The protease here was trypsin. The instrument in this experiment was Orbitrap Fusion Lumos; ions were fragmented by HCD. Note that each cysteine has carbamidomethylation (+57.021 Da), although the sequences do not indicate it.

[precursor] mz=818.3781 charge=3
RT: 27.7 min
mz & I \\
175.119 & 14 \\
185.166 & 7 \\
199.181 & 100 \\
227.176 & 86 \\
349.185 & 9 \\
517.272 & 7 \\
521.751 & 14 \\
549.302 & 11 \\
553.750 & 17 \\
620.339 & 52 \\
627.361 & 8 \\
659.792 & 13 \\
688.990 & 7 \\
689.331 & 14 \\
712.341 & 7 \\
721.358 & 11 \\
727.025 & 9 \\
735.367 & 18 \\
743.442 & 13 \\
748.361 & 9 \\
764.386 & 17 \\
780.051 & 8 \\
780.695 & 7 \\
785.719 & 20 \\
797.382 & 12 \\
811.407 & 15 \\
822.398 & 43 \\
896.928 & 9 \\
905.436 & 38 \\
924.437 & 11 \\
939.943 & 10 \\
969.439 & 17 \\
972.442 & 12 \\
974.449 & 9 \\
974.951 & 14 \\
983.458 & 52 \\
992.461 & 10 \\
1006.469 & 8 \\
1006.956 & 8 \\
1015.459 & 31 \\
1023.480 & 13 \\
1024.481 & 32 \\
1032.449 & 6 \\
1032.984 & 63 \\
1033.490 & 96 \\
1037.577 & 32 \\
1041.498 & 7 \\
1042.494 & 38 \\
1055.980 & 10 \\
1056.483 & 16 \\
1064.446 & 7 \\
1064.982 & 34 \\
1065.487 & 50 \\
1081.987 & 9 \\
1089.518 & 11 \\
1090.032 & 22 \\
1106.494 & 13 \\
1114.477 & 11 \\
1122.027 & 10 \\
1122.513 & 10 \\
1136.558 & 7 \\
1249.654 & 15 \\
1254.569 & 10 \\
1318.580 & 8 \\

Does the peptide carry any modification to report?
Yes. Present: phosphorylation on S10 and oxidation on M14.

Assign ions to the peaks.
- 175.119: y1
- 349.185: y3
- 549.302: y5
- 620.339: y6
- 735.367: y7
- 822.398: y8
- 969.439: y9
- 1106.494: y10
- 553.750: y10(2+)
- 1318.580: y12
- 659.792: y12(2+)
- 1064.446: y19(2+)
- 227.176: b2
- 743.442: b7
- 905.436: y9-64
- 1042.494: y10-64
- 521.751: y10-64(2+)
- 1254.569: y12-64
- 1015.459: y19-98(2+)
- 1032.449: y19-64(2+)
- 1037.577: b10-98
- 1249.654: b12-98
- 199.181: a2
- 785.719: prec-98(3+)

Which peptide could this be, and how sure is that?
1. ILVSSSRPQS(ph)PDHM(ox)SDASISSR - 90%